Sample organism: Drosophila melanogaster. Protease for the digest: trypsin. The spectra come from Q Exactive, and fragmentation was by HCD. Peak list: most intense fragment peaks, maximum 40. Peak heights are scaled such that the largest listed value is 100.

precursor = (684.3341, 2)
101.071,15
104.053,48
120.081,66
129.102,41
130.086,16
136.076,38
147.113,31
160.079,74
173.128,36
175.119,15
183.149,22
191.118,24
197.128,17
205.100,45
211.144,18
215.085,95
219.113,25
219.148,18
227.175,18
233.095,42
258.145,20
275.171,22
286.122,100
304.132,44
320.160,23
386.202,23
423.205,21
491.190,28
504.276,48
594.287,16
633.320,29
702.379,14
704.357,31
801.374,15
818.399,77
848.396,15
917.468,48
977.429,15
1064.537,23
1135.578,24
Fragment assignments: {"y1": 147.113, "y2": 275.171, "y4": 504.276, "y5": 633.320, "y6": 704.357, "y7": 818.399, "y8": 917.468, "y9": 1064.537, "y10": 1135.578, "b2": 233.095, "b3": 304.132, "y1-H2O": 129.102, "y1-NH3": 130.086, "y2-NH3": 258.145, "y3-NH3": 386.202, "y7-NH3": 801.374, "b2-H2O": 215.085, "b3-H2O": 286.122, "a2": 205.100, "internal AF-CO": 191.118, "internal AF": 219.113, "internal TAF": 320.160, "immonium Q": 101.071, "immonium M": 104.053, "immonium F": 120.081}
Hits:
1. MTAFVNAETQQK (prob. 99%)
PTMs: none; Theoretical neutral mass: 1366.6551 Da; Error: -1.1 ppm; Intensity explained: 73%; Bond coverage: 9 of 11; From protein: Aluminum tubes, isoform G (alt, Q960Y8); Taxon: Drosophila melanogaster; Cleavage: one end was not made by the enzyme